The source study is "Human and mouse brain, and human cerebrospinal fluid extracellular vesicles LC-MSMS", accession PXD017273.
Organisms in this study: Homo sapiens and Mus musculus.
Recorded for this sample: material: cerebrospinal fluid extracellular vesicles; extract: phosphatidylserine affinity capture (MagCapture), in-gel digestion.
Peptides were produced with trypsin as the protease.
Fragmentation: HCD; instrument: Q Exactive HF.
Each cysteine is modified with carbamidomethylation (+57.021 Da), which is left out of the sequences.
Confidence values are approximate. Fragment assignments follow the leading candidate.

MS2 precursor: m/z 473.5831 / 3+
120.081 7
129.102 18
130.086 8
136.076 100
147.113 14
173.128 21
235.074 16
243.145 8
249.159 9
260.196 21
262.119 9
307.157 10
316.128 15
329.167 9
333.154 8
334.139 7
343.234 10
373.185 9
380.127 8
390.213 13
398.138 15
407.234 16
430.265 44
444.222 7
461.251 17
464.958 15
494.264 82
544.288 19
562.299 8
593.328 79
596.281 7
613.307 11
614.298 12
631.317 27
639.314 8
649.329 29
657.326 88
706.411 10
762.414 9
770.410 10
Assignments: 147.113 is y1 +K | 260.196 is y2 +I | 407.234 is y3 +M(+15.99) | 494.264 is y4 +S | 657.326 is y5 +Y | 329.167 is y5^2+ | 770.410 is y6 +L | 243.145 is b2 +KN | 390.213 is b3 +F | 461.251 is b4 +A | 562.299 is b5 +T | 649.329 is b6 +S | 762.414 is b7 +L | 129.102 is y1-18 | 130.086 is y1-17 | 343.234 is y3-64 | 430.265 is y4-64 | 593.328 is y5-64 | 639.314 is y5-18 | 706.411 is y6-64 | 373.185 is b3-17 | 444.222 is b4-17 | 544.288 is b5-18 | 631.317 is b6-18 | 235.074 is int. SM(+15.99) | 262.119 is int. NF | 333.154 is int. NFA | 380.127 is int. YSM(+15.99)-18 | 398.138 is int. YSM(+15.99) | 120.081 is F immonium | 136.076 is Y immonium
Matches:
1. KNFATSLYSM(+15.99)IK, very high, 99%
Molecular formula: C64H103N15O19S | Calculated mass: 1417.7275 Da | Explained intensity: 87% | Backbone bonds with an ion: 10 of 11 | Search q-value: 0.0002 | Neutral mass: 1417.727 Da